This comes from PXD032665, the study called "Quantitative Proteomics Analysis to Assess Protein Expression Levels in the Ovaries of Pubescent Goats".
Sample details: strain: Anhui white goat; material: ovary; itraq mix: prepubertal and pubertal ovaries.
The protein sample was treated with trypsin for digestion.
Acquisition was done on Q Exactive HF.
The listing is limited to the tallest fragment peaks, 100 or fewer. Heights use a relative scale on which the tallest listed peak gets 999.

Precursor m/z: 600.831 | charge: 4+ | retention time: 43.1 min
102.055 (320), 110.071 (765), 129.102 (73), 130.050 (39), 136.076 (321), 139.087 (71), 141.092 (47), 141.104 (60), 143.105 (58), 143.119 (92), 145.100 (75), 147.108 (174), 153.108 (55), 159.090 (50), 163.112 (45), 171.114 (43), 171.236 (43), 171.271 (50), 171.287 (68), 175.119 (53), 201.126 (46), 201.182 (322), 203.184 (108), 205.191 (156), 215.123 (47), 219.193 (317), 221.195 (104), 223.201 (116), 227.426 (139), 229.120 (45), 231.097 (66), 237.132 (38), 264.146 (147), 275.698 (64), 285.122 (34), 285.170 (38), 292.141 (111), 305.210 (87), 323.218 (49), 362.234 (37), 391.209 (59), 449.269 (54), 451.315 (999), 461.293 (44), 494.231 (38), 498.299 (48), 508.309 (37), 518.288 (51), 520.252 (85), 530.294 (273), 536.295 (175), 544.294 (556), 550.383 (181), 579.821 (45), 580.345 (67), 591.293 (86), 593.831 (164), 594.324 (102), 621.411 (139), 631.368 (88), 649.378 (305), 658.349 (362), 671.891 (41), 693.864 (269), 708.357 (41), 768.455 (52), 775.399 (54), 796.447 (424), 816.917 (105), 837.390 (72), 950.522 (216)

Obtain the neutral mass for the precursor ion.
Mass (neutral) 2399.295 Da, computed as (m/z − 1.00728) × 4.

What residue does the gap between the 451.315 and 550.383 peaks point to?
Gap: 99.068 | Match: valine (V) | Residue mass: 99.068

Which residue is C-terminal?
Lysine, K.

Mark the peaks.
102.06 Imm-E | 110.07 Imm-H | 136.08 Imm-Y | 143.12 int. AV-CO | 171.11 int. AV | 231.10 int. TE | 237.13 int. HV | 275.70 y2++ | 292.14 int. PGH | 305.21 cleaved tag | 362.23 b1+ | 391.21 int. PGHV | 449.27 b2+ | 451.32 y1+ | 508.31 a3+ | 518.29 b3-H2O+ | 520.25 int. PGHVE | 536.30 b3+ | 544.29 b8++ | 550.38 y2+ | 593.83 b9++ | 631.37 b4-H2O+ | 649.38 b4+ | 658.35 b10++ | 693.86 b11++ | 768.46 a5+ | 775.40 b12++ | 796.45 b5+ | 816.92 b13-H2O++ | 950.52 b7+

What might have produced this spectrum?
(itraq8)-GSSLFPGHVEAYTEAVK(itraq8)
Certainty: 0.99

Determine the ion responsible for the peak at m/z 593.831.
The ion at m/z 593.831 is b9++, corresponding to the first 9 residues (GSSLFPGHV), charge 2+.